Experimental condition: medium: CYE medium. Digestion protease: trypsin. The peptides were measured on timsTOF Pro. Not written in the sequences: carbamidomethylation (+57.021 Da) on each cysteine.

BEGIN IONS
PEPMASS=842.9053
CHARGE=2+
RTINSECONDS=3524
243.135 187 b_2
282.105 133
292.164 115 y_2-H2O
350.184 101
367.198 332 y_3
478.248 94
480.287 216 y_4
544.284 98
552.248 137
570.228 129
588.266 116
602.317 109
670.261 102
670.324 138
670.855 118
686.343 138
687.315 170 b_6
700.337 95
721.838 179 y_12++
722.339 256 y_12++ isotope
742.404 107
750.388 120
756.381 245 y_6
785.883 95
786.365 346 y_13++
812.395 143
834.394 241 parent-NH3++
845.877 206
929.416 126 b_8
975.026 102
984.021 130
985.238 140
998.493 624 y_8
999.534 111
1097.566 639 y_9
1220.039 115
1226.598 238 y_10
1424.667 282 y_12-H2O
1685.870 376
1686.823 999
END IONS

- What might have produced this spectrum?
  {"LEN(deam)TEVNQFELGYK": 0.98}

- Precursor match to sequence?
  Theoretical m/z = 842.9069, thus error = -1.9 ppm.

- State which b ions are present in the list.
  b2, b6 and b8.

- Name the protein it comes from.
  TonB-dependent receptor (BKM63_07250, A0A1J7BVF0), residues 671 to 684 (shared; other genes: 1).

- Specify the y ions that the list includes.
  y3, y4, y6, y8, y9, y10, y12 and y13.